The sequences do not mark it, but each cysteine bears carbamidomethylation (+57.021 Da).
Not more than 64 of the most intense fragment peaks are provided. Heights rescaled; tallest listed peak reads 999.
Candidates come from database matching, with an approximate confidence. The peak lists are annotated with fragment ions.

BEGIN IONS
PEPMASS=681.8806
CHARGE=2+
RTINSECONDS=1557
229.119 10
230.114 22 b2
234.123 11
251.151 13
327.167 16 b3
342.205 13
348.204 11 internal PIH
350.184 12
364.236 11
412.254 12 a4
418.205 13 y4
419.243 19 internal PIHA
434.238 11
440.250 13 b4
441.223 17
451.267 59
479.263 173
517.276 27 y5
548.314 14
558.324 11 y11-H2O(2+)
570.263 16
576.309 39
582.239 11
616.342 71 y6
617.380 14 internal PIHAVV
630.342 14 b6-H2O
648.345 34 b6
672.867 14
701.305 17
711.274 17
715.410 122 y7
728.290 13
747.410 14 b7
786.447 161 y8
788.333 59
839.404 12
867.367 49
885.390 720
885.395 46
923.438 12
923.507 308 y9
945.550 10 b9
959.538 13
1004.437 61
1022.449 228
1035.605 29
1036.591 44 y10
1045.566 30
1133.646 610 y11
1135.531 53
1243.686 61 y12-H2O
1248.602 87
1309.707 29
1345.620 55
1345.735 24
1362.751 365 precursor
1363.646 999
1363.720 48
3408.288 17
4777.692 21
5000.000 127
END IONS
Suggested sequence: TQPIHAVVVGADR, probability 0.99
Modifications: none
Molecular formula: C59H99N19O18
Calculated mass: 1361.7415 Da
Precursor mass error: +3.7 ppm
Intensity explained: 38%
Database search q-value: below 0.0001
Order not shown by the fragments: T1-Q2, G10-R13

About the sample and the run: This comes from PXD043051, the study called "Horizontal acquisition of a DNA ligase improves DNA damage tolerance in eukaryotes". The sample was prepared from Adineta vaga. Recorded for this sample: material: whole animal soluble protein extract. The proteins were cleaved with trypsin. Spectra were acquired on timsTOF Pro.